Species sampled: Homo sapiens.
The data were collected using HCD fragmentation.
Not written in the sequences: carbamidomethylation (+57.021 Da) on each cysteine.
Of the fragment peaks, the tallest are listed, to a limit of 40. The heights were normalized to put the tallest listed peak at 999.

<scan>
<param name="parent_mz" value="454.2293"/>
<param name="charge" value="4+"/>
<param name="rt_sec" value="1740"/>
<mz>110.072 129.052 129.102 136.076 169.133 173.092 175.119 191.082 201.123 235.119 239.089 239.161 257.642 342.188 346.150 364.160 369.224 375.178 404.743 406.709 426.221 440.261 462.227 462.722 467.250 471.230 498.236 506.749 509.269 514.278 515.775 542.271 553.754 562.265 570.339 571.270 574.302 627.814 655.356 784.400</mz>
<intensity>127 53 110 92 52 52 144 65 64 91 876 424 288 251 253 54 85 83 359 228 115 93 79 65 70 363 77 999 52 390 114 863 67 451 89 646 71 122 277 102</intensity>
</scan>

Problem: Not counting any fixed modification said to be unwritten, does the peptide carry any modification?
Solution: None.

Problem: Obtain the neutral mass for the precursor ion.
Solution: 1812.888 Da; that is (m/z − 1.00728) times 4.

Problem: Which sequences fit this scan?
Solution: EPHPVLEAEETRHNR (confident)

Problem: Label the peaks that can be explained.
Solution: {"175.119": "y_1", "426.221": "y_3", "342.188": "y_5^2+", "406.709": "y_6^2+", "471.230": "y_7^2+", "506.749": "y_8^2+", "571.270": "y_9^2+", "627.814": "y_10^2+", "364.160": "b_3", "462.227": "y_7-18^2+", "462.722": "y_7-17^2+", "498.236": "y_8-17^2+", "562.265": "y_9-18^2+", "346.150": "b_3-18", "542.271": "b_5-18", "655.356": "b_6-18", "784.400": "b_7-18", "235.119": "internal-PH", "110.072": "immonium H"}

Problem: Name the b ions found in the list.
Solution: b3.

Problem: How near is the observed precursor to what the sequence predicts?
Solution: The deviation from the calculated m/z of 454.2290 is +0.8 ppm.